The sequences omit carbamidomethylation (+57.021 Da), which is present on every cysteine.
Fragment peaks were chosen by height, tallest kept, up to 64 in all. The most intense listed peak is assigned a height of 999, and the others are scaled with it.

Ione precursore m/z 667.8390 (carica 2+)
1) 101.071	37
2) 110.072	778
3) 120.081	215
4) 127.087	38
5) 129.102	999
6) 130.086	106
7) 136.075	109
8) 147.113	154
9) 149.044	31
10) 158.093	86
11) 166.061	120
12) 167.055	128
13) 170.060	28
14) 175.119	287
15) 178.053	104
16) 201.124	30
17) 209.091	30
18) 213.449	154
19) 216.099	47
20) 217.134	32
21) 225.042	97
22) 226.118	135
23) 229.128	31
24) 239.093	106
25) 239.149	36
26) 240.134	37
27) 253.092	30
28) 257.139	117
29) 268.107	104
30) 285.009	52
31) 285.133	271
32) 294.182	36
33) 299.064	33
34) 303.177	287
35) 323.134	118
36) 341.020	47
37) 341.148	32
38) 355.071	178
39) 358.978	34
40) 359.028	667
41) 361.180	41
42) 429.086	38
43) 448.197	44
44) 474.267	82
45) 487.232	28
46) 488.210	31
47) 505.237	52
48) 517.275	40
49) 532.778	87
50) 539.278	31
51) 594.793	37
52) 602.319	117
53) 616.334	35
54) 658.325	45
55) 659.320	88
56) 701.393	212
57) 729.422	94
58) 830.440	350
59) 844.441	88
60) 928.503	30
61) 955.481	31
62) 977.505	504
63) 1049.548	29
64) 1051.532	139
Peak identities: 175.119: y_1, 361.180: y_3, 474.267: y_4, 602.319: y_5, 701.393: y_6, 830.440: y_7, 977.505: y_8, 505.237: b_4, 158.093: y_1-NH3, 341.148: b_3-NH3, 487.232: b_4-H2O, 488.210: b_4-NH3, 659.320: precursor-NH3(2+), 101.071: imm Q, 120.081: imm F
Leading candidate: DNKFEVQIGER 99%
Modified residues: none
Calculated mass: 1333.6626 Da
Error: +0.6 ppm
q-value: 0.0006
From protein: Propionyl-CoA carboxylase alpha chain, mitochondrial (DPMN_138067, A0A9D4JEA1)
Residues: 549-559
Species: Dreissena polymorpha
Measured neutral mass: 1333.663 Da
Order taken from the database: D1-K3, G9-E10

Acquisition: Sample from Dreissena polymorpha. The sample was digested using trypsin. Instrument | Q Exactive HF.